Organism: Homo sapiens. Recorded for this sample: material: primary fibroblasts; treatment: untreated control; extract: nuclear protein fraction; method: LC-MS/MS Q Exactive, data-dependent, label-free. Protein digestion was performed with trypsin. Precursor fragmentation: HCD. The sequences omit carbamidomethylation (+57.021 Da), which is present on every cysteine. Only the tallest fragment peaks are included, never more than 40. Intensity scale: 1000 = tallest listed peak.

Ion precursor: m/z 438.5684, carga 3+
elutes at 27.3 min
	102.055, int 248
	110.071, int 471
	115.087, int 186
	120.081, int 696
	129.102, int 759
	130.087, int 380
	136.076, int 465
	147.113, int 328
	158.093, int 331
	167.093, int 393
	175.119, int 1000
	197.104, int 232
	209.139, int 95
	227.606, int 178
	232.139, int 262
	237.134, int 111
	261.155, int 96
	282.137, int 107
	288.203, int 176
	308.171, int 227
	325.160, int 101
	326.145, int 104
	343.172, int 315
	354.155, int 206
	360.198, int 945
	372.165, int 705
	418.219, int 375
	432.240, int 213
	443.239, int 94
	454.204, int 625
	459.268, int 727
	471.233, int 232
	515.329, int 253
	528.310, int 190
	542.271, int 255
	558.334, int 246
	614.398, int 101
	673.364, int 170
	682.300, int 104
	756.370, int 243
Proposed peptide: FSHVAVDVVQGR [0.99]
Modifications: none | Elemental formula: C58H92N18O17 | Precursor error: -4.1 ppm | Bonds covered: 9 of 11 | Protein's organism: Homo sapiens | Order not fixed by the main ion series: F1-H3
Peak identities: {"110.071": "immonium H", "120.081": "immonium F", "158.093": "y1-NH3", "175.119": "y1", "209.139": "internal HV-CO", "232.139": "y2", "237.134": "internal HV", "308.171": "internal HVA", "343.172": "y3-NH3", "354.155": "b3-H2O", "360.198": "y3", "372.165": "b3", "443.239": "a4", "459.268": "y4", "471.233": "b4", "542.271": "b5", "558.334": "y5", "673.364": "y6", "756.370": "b7"}